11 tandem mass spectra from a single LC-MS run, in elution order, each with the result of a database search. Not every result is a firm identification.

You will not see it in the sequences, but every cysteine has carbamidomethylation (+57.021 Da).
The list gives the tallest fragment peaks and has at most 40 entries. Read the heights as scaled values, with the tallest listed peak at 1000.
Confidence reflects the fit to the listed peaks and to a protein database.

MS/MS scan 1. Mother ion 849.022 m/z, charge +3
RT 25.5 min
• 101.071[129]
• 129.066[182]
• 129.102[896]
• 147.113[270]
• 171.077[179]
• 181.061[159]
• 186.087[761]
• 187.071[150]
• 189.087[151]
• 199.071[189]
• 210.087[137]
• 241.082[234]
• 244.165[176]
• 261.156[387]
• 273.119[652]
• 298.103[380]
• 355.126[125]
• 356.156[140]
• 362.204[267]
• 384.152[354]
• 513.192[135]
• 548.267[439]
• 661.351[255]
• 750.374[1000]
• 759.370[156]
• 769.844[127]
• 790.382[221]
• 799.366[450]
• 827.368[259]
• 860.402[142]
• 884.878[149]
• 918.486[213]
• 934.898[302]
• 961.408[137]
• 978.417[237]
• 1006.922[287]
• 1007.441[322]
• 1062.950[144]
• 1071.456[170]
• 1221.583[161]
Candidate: ESGQEGSTDNDDSSSEKELGETNK selected as M+2 [0.99]
Share of listed intensity explained: 53%
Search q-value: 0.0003
Annotated peaks:
y1 +K: 147.113
y2 +N: 261.156
y3 +T: 362.204
y5 +GE: 548.267
y6 +L: 661.351
y7 +E: 790.382
y8 +K: 918.486
y11 +SSE: 1221.583
y14 2+ +DDS: 769.844
y17 2+ +TDN: 934.898
y18 2+ +S: 978.417
y19 2+ +G: 1006.922
y20 2+ +E: 1071.456
y1-H2O: 129.102
y20-NH3 2+: 1062.950
b2-H2O: 199.071
b4-H2O: 384.152
b5-H2O: 513.192
a2: 189.087
int SGQ: 273.119
imm. Q: 101.071

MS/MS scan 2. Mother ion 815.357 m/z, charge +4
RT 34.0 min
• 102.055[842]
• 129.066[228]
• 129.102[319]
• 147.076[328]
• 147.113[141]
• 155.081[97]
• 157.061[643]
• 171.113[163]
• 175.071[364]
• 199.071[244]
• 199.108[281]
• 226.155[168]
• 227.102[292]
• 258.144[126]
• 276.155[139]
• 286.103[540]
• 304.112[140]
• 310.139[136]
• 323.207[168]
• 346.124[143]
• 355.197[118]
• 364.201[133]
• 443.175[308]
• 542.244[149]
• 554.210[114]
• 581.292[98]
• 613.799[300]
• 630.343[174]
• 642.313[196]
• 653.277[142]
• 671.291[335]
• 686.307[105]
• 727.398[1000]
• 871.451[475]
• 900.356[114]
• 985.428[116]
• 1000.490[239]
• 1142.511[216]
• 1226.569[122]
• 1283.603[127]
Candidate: SSEPTEDVEPKEAEDDDTGPEEGSPPKEEK selected as M+1 [0.90]
Share of listed intensity explained: 89%
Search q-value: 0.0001
Annotated peaks:
y1 +K: 147.113
y2 +E: 276.155
y5 +PKE: 630.343
y6 +P: 727.398
y6 2+: 364.201
y8 +GS: 871.451
y9 +E: 1000.490
y11 +PE: 1226.569
y11 2+: 613.799
y12 +G: 1283.603
y12 2+: 642.313
y21 2+: 1142.511
y27 3+: 985.428
b2 +SS: 175.071
b3 +E: 304.112
y1-H2O: 129.102
y2-H2O: 258.144
y6-H2O 2+: 355.197
b2-H2O: 157.061
b3-H2O: 286.103
a2: 147.076
int GP: 155.081
int PT-CO: 171.113
int PT: 199.108
int PK: 226.155
int EP: 227.102
int PPK: 323.207
int TED: 346.124
int PTED: 443.175
int PTEDV: 542.244
int PPKEE: 581.292
int PTEDVE: 671.291
imm. E: 102.055

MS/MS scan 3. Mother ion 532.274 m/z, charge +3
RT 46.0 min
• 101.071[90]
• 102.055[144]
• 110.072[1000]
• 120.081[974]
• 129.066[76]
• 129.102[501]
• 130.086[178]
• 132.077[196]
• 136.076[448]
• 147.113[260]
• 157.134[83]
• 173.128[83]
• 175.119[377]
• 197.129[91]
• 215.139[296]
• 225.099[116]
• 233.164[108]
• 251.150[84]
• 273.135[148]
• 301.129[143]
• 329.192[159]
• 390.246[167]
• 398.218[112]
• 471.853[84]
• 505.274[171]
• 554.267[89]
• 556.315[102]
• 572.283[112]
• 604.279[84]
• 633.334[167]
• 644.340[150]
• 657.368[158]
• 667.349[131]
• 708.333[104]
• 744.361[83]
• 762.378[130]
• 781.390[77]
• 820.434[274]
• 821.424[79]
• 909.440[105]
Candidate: FLHSSIFEQDSKR selected as M+1 [0.99]
Share of listed intensity explained: 52%
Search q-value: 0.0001
Annotated peaks:
y1 +R: 175.119
y3 +SK: 390.246
y4 +D: 505.274
y5 +Q: 633.334
y6 +E: 762.378
y7 +F: 909.440
b3 +FLH: 398.218
b5 +SS: 572.283
y6-H2O: 744.361
b5-H2O: 554.267
b6-H2O: 667.349
a2: 233.164
int HS: 225.099
int LH: 251.150
imm. Q: 101.071
imm. E: 102.055
imm. H: 110.072
imm. F: 120.081

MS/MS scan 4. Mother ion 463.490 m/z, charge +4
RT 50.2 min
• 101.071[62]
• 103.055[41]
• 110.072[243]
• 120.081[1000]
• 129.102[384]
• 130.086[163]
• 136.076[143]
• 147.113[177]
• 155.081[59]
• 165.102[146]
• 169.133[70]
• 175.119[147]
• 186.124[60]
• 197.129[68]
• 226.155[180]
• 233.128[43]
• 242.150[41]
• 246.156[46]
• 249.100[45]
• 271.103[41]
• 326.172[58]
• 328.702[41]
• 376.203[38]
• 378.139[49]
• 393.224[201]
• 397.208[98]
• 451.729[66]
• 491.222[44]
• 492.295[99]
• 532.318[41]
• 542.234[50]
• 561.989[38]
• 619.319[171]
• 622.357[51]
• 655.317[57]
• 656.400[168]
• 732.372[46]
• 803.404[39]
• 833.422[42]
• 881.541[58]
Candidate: KQHPYTFPGGSGTVFAR selected as M+1 [0.90]
Share of listed intensity explained: 46%
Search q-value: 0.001
Annotated peaks:
y1 +R: 175.119
y2 +A: 246.156
y3 +F: 393.224
y4 +V: 492.295
b7 2+: 451.729
y9-H2O: 833.422
b2-H2O 2+: 120.081
int PG: 155.081
imm. Q: 101.071
imm. H: 110.072
imm. Y: 136.076

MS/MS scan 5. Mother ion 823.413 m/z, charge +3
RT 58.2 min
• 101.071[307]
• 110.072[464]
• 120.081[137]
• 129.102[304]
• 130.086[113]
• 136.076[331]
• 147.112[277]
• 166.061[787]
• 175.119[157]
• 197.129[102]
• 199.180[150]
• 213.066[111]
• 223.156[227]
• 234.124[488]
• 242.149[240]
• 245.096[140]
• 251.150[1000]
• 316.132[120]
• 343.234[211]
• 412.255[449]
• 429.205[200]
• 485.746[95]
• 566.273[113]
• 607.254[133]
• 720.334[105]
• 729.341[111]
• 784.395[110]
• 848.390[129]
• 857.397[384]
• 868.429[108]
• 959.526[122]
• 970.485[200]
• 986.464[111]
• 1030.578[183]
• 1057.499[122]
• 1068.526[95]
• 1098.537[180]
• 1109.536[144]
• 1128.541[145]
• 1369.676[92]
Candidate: LFGGLCFRFRDQNPEVAVEGR selected as M+1 [0.50]
Annotated peaks:
y1 +R: 175.119
y9: 970.485
y9 2+: 485.746
b9: 1098.537
b11 +RD: 1369.676
b19-H2O 2+: 1109.536
imm. Q: 101.071
imm. F: 120.081

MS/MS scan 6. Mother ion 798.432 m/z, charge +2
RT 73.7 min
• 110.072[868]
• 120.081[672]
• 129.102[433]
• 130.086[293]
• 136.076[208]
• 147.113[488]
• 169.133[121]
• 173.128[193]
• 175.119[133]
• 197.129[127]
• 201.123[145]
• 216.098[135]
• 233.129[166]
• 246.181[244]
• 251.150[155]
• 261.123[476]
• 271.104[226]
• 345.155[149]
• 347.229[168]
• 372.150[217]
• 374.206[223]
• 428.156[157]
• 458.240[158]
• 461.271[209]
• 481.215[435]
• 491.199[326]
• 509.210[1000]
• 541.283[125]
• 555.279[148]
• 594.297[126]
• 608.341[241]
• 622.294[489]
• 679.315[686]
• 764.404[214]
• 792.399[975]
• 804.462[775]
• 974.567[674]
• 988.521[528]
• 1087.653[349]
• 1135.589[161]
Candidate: (fo)-GGQTHLGLPVFNTVK [0.85]
Share of listed intensity explained: 87%
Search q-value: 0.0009
Annotated peaks:
y1 +K: 147.113
y2 +V: 246.181
y3 +T: 347.229
y4 +N: 461.271
y5 +F: 608.341
y7 +PV: 804.462
y9 +GL: 974.567
y10 +L: 1087.653
b3 +(fo)-GGQ: 271.104
b4 +T: 372.150
b5 +H: 509.210
b6 +L: 622.294
b7 +G: 679.315
b8 +L: 792.399
b10 +PV: 988.521
b11 +F: 1135.589
y1-H2O: 129.102
y1-NH3: 130.086
b5-H2O: 491.199
a5: 481.215
a6: 594.297
a8: 764.404
int PV-CO: 169.133
int TV-CO: 173.128
int PV: 197.129
int TV: 201.123
int NT: 216.098
int HL: 251.150
int PVFN: 458.240
imm. H: 110.072
imm. F: 120.081

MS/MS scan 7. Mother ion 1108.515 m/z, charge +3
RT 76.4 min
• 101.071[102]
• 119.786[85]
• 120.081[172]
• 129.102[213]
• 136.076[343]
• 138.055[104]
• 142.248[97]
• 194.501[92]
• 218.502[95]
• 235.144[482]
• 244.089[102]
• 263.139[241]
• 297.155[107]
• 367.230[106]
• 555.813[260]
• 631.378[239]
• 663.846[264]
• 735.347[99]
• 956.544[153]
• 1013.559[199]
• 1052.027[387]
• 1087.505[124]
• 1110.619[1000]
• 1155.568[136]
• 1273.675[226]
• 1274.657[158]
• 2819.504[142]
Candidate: YVGFDSWDKYQM(ox)GDQNVYPGPIDNSGLLK selected as M+1 [0.35]; else YVGFDSWDKYQM(ox)GDQN(deam)VYPGPIDNSGLLK [0.15]
Either deamidation, or the instrument picked a heavier isotope.
Annotated peaks, assuming the first:
y6: 631.378
y9 +PID: 956.544
y10 +G: 1013.559
y11 +P: 1110.619
y11 2+: 555.813
y12 +Y: 1273.675
b2 +YV: 263.139
y1-H2O: 129.102
a2: 235.144
imm. Q: 101.071
imm. F: 120.081
imm. Y: 136.076

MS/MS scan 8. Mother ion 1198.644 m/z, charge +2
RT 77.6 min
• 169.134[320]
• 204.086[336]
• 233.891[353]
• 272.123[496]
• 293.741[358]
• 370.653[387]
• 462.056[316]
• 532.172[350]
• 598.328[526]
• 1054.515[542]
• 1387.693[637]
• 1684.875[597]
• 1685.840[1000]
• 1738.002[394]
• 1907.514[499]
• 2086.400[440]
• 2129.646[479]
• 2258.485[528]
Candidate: GIAEAVGLPSIPVHPIGYYDAQK selected as M+1 [0.50]
Annotated peaks:
y9: 1054.515
y12 +PVH: 1387.693
y15 +PSI: 1684.875
b7: 598.328
int AEA: 272.123

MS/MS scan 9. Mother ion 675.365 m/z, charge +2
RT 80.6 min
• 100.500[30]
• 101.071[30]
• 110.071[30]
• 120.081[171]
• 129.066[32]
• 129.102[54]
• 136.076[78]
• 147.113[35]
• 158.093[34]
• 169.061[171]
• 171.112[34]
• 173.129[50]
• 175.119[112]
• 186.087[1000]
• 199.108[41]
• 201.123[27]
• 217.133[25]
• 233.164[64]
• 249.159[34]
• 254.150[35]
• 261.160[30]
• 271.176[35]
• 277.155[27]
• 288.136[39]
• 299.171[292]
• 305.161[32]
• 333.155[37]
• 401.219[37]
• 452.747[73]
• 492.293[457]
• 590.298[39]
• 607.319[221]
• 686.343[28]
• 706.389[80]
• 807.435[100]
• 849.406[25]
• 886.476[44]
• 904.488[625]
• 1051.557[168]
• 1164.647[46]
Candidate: GQIFPTVN(deam)GLFR [0.99]
Share of listed intensity explained: 88%
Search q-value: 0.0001
Annotated peaks:
y1 +R: 175.119
y4 +GLF: 492.293
y5 +N(deam): 607.319
y6 +V: 706.389
y7 +T: 807.435
y8 +P: 904.488
y8 2+: 452.747
y9 +F: 1051.557
y10 +I: 1164.647
b2 +GQ: 186.087
b3 +I: 299.171
y2-NH3: 305.161
y5-NH3: 590.298
y8-H2O: 886.476
b2-NH3: 169.061
a2: 158.093
a3: 271.176
int GL: 171.112
int TV-CO: 173.129
int PT: 199.108
int TV: 201.123
int IF-CO: 233.164
int IF: 261.160
imm. Q: 101.071
imm. F: 120.081

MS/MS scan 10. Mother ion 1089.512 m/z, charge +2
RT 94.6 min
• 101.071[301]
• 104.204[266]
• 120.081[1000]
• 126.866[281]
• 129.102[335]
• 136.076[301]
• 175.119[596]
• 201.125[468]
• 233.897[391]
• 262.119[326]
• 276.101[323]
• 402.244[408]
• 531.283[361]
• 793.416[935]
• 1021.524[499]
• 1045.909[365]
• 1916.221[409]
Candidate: SIFNSAM(ox)QEMEVYVENIR selected as M+2 [0.65]; else SIFNSAMQEM(ox)EVYVENIR selected as M+2 [0.20]
The doubt is over which residue is modified.
Annotated peaks, assuming the first:
y1 +R: 175.119
y3 +NI: 402.244
y4 +E: 531.283
y6 +YV: 793.416
y8 +EV: 1021.524
b2 +SI: 201.125
int FN: 262.119
int M(ox)Q: 276.101
imm. Q: 101.071
imm. F: 120.081
imm. Y: 136.076

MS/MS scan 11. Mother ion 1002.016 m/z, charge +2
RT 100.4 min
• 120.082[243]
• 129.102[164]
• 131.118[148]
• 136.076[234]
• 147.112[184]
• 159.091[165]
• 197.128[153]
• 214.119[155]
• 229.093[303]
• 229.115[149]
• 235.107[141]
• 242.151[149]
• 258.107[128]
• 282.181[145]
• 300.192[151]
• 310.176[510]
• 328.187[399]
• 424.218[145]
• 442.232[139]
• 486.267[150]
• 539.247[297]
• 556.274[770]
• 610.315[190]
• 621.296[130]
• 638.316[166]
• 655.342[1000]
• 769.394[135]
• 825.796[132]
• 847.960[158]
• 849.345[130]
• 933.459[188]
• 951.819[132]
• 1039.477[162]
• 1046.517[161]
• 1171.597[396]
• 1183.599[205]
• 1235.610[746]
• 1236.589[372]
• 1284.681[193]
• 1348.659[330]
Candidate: (fo)-ISVNNVLPVFDNLM(ox)QQK [0.80]
Annotated peaks:
y1 +K: 147.112
y8: 1039.477
y10 +PV: 1235.610
b2 +(fo)-IS: 229.115
b3 +V: 328.187
b4 +N: 442.232
b5 +N: 556.274
b6 +V: 655.342
y1-H2O: 129.102
y4-CH4SO: 486.267
b3-H2O: 310.176
b4-H2O: 424.218
b5-NH3: 539.247
b6-NH3: 638.316
a3: 300.192
int PV: 197.128
int VN: 214.119
int NN: 229.093
imm. F: 120.082

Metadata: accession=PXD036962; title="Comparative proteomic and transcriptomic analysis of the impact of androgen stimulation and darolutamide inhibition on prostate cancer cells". Taxon: Homo sapiens. Sample conditions: strain: VCaP; material: prostate cancer cell line. Enzymatic digestion was performed using trypsin. MS2 spectra: HCD, acquired on Q Exactive Plus.